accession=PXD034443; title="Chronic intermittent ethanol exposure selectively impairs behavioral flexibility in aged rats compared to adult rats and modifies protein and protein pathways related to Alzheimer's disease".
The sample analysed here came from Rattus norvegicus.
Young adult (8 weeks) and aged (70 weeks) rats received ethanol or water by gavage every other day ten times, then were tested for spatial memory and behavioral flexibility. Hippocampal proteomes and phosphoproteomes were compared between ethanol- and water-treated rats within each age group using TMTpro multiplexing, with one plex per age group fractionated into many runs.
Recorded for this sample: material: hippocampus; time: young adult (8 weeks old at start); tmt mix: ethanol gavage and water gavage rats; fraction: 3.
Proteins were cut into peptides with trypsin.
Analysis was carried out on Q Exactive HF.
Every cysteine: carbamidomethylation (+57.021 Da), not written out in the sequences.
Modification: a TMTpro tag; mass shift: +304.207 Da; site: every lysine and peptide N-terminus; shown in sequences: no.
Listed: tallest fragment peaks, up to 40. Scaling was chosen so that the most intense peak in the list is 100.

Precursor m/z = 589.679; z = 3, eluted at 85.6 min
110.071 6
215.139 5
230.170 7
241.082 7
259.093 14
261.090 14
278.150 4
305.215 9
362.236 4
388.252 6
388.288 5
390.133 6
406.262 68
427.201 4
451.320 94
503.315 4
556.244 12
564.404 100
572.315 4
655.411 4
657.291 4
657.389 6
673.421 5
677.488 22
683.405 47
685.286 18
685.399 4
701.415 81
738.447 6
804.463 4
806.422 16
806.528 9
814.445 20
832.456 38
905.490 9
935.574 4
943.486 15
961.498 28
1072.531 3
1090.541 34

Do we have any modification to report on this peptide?
No modification to report.

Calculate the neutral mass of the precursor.
In daltons, 1766.015, from (m/z − 1.00728) × 3.

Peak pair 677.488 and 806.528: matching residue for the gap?
gap=129.040; residue=glutamate (E); residue mass=129.043

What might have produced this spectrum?
TPPTMEEILK, almost certain

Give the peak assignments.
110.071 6 n/a
215.139 5 n/a
230.170 7 n/a
241.082 7 EE-H2O internal
259.093 14 EE internal
261.090 14 ME internal
278.150 4 n/a
305.215 9 intact tag
362.236 4 n/a
388.252 6 n/a
388.288 5 n/a
390.133 6 MEE internal
406.262 68 b1
427.201 4 PPTM internal
451.320 94 y1
503.315 4 b2
556.244 12 PPTME internal
564.404 100 y2
572.315 4 n/a
655.411 4 n/a
657.291 4 n/a
657.389 6 n/a
673.421 5 a4
677.488 22 y3
683.405 47 b4-H2O
685.286 18 PPTMEE internal
685.399 4 n/a
701.415 81 b4
738.447 6 n/a
804.463 4 a5
806.422 16 n/a
806.528 9 y4
814.445 20 b5-H2O
832.456 38 b5
905.490 9 n/a
935.574 4 y5
943.486 15 b6-H2O
961.498 28 b6
1072.531 3 b7-H2O
1090.541 34 b7

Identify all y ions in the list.
y1, y2, y3, y4 and y5.

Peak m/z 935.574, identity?
m/z 935.574 corresponds to y5, i.e. the last 5 residues (EEILK), charge 1+.

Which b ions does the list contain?
b1, b2, b4, b5, b6 and b7.

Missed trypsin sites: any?
The peptide contains none.